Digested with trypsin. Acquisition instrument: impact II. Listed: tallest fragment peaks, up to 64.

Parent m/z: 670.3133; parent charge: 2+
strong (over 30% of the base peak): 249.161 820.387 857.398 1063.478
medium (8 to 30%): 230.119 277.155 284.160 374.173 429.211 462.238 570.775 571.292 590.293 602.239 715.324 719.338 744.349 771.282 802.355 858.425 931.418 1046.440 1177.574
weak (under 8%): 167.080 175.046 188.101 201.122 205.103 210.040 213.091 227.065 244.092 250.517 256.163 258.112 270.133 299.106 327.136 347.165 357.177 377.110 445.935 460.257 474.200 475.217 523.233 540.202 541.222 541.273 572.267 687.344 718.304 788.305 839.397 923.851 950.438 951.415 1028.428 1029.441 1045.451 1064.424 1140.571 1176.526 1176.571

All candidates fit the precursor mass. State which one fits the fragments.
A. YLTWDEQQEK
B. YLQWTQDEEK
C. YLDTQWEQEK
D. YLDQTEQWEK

Option D.

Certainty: secure, 99%
Peak identities: 244.092 [internal DQ]; 249.161 [a2]; 277.155 [b2]; 357.177 [internal LDQ]; 374.173 [b3-18]; 462.238 [y3]; 523.233 [y8-18^2+]; 590.293 [y4]; 719.338 [y5]; 820.387 [y6]; 931.418 [y7-17]; 1045.451 [y8-18]; 1046.440 [b8-18]; 1063.478 [y8]; 1176.571 [y9]